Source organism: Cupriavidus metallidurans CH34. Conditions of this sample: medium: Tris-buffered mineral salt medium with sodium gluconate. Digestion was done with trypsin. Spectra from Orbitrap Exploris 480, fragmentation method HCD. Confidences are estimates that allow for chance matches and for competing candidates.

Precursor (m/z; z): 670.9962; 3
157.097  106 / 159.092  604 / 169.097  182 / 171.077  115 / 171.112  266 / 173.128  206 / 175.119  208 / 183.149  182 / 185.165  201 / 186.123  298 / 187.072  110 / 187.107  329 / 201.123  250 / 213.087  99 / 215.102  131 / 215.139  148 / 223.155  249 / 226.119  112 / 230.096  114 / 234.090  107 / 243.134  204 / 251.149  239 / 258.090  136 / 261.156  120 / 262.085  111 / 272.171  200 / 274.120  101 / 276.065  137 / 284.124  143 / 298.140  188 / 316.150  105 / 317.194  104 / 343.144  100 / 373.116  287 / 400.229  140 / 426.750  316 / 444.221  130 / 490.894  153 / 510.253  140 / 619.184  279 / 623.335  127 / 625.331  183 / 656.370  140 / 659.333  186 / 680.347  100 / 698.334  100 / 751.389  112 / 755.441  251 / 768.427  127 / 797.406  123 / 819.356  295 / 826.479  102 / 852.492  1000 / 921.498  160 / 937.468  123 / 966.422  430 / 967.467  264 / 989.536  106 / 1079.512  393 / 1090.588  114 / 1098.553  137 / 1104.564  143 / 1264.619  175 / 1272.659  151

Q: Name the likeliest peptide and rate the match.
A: GVC(cam)TVVMK(cam)LFC(cam)C(cam)VQPR (90%)

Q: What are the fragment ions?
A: [(157.10, "b2+"), (175.12, "y1+"), (272.17, "y2+"), (400.23, "y3+"), (659.33, "y5+"), (698.33, "y10++"), (797.41, "y12++"), (819.36, "y6+"), (966.42, "y7+"), (1079.51, "y8+"), (1264.62, "y9+")]

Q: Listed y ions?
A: y1, y2, y3, y5, y6, y7, y8, y9, y10 and y12.

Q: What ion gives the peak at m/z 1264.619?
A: The signal at m/z 1264.619 corresponds to y9+, namely the last 9 residues (KLFCCVQPR), charge 1+.

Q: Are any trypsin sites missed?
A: Count: 0.

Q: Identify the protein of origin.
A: Pantothenate synthetase (panC, Q1LJM9), residues 124 to 139.